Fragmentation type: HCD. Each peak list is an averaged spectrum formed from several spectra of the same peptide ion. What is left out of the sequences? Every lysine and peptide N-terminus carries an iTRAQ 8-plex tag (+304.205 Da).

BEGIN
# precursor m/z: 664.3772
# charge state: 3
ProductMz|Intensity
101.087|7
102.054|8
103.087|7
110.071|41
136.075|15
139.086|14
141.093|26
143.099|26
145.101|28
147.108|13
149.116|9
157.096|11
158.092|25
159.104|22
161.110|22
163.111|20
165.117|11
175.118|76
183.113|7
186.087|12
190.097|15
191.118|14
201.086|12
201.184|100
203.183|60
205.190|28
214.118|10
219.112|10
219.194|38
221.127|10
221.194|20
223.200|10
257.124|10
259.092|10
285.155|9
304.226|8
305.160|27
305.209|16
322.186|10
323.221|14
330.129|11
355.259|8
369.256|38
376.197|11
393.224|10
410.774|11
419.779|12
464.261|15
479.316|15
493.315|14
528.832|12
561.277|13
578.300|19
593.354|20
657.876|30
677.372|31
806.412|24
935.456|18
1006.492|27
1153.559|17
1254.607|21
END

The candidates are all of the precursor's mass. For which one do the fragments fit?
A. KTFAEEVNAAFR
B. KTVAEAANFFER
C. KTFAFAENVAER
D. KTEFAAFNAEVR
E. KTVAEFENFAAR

Answer: A (KTFAEEVNAAFR). Totals of matched b and y ions: 17 for A, 5 for B, 9 for C, 7 for D and 8 for E.

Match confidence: 99%
What each peak is:
mz,ion
175.118,y1
322.186,y2
393.224,y3
464.261,y4
578.300,y5
677.372,y6
806.412,y7
935.456,y8
1006.492,y9
1153.559,y10
1254.607,y11
369.256,b1++
419.779,b2++
493.315,b3++
528.832,b4++
593.354,b5++
657.876,b6++
158.092,y1-NH3
305.160,y2-NH3
376.197,y3-NH3
561.277,y5-NH3
410.774,b2-H2O++
257.124,internal NAA
285.155,internal VNA
330.129,internal AEE
102.054,imm. E
305.209,cleaved tag